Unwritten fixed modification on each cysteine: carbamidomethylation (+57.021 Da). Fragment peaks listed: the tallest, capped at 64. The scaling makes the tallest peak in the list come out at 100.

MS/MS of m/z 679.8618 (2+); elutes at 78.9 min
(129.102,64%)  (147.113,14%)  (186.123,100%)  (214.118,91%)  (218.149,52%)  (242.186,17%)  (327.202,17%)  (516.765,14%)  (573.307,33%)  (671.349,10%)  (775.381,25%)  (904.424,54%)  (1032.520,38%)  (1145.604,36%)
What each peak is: 129.102 [y1-18], 147.113 [y1], 186.123 [a2], 214.118 [b2], 218.149 [y2], 242.186 [internal LK], 327.202 [b3], 516.765 [y9^2], 573.307 [y10^2], 671.349 [p-17^2], 775.381 [y7], 904.424 [y8], 1032.520 [y9], 1145.604 [y10]
Possible peptides:
#1 NVLKEGEEIEAK, 99%
Modified residues: none
Chemical formula: C58H99N15O22
Calculated monoisotopic mass: 1357.7089 Da
Error: +0.1 ppm
Intensity explained: 100%
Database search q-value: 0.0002
Protein: 30S ribosomal protein S1 (rpsA, Q88M03)
Organism: Pseudomonas putida
Precursor neutral mass: 1357.709 Da
Residues the ladder does not order: N1-V2, G6-E10

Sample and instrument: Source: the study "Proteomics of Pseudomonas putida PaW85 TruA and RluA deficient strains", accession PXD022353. Material from Pseudomonas putida KT2440 was analysed. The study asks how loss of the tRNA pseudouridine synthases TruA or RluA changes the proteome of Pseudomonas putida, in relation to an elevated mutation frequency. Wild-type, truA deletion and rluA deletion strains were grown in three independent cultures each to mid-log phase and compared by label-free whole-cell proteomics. Proteins were cut into peptides with trypsin. The mass spectrometer used for acquisition was LTQ Orbitrap XL.